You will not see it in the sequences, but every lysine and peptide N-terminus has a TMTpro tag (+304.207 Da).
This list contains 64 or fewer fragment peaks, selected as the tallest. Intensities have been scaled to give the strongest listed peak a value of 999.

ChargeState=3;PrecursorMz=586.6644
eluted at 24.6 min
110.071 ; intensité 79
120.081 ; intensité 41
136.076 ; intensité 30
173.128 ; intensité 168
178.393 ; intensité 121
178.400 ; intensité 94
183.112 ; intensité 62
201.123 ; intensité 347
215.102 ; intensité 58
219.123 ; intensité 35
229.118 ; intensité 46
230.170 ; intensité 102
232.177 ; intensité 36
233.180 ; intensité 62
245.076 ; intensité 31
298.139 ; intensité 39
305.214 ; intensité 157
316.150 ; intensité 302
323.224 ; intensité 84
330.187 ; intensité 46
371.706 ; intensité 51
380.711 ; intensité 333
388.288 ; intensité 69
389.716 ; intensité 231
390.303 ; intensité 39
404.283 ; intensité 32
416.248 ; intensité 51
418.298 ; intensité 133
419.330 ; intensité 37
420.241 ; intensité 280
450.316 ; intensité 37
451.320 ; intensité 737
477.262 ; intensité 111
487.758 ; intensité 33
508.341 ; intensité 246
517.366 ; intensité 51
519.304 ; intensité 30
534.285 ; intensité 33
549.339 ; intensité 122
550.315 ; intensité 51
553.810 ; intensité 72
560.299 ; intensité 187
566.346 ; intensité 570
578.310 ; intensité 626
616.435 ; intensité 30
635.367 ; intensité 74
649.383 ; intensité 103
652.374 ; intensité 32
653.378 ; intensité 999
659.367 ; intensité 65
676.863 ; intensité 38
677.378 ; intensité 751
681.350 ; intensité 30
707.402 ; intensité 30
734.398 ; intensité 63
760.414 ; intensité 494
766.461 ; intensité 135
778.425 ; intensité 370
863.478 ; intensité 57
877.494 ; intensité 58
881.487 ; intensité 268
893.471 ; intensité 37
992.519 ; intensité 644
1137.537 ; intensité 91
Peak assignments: y1 +K at 451.320 | y2 +D at 566.346 | y3 +S at 653.378 | y4 +L at 766.461 | y5 +D at 881.487 | b1 +N[Deamidated] at 420.241 | b2 +G at 477.262 | b3 +T at 578.310 | b4 +V at 677.378 | b5 +T at 778.425 | b6 +V at 877.494 | b7 +D at 992.519 | y3-H2O at 635.367 | y5-H2O at 863.478 | b3-H2O at 560.299 | b4-H2O at 659.367 | b5-H2O at 760.414 | a3 at 550.315 | a4 at 649.383 | internal-TV-CO at 173.128 | internal-TV-H2O at 183.112 | internal-TV at 201.123 | internal-VD at 215.102 | internal-DL at 229.118 | internal-TVD-H2O at 298.139 | internal-TVD at 316.150 | tag ion at 305.214
Peptide: N[Deamidated]GTVTVDLSDK
Confidence in the match: 0.99
Modified residues: deamidation on N1
Theoretical neutral mass: 1756.9704 Da
Mass error: +0.6 ppm
Share of listed intensity explained: 74%
From protein: Uncharacterized protein YMR315W (YMR315W, Q04869)
Protein positions: 255-265
Taxon: Saccharomyces cerevisiae

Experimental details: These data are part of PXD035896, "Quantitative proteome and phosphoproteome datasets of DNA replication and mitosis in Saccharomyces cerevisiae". Taxonomy: Saccharomyces cerevisiae. Recorded for this sample: strain: W303; material: cells; genotype: wild type; medium: YEPD (yeast extract, peptone, glucose); method: TMT isobaric labelling. Protein digestion was performed with trypsin. The peptide ions were fragmented by HCD.